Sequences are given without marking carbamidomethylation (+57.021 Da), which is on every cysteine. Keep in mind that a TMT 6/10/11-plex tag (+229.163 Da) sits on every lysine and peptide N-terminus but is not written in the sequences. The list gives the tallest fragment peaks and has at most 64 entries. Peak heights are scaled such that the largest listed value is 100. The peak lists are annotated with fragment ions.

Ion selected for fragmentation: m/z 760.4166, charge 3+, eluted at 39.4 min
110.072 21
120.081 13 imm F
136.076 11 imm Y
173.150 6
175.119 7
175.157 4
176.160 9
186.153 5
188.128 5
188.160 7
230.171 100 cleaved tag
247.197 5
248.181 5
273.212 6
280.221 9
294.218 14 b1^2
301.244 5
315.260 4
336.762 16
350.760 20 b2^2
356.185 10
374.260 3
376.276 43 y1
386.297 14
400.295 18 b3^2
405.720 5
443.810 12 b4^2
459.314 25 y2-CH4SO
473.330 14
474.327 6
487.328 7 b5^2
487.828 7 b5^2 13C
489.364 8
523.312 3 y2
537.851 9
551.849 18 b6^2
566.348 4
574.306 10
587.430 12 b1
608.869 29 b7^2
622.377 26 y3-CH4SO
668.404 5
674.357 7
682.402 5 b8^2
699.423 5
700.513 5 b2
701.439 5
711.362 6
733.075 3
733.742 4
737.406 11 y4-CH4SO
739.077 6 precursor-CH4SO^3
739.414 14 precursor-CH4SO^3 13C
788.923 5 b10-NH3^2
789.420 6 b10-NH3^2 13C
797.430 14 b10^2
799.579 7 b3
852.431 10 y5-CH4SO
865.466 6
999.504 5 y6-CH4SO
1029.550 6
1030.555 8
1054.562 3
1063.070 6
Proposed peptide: KLVSSENFDDYM[+15.9949]K
Confidence: 90%
Alternatives: none
Modifications: oxidation on M12 | Elemental formula: C93[13C]12H166N19[15N]3O31S | Precursor mass error: +6.8 ppm | Intensity explained: 63% | Cleavages seen: 11 of 12 | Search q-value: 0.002 | Source protein: Fatty acid-binding protein, adipocyte (Fabp4, P04117) | Protein positions: 10-22 | Neutral mass: 2278.228 Da | Residues whose order the peaks leave open: none

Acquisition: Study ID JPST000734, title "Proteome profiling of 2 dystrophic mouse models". Biological source: Mus musculus. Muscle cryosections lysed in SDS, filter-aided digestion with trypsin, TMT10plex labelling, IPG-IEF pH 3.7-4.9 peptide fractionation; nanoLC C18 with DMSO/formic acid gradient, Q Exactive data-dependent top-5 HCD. Experimental condition: strain: C57BL/6 background; material: tibialis anterior muscle; health: mixed: healthy and Duchenne muscular dystrophy models; time: 16 weeks of age; multiplexed genotypes: wild type, mdx, mdx52 (3 mice each); fraction: IEF fraction 62. The digestion used trypsin. Peptides were fragmented with HCD and the spectra were recorded on Q Exactive.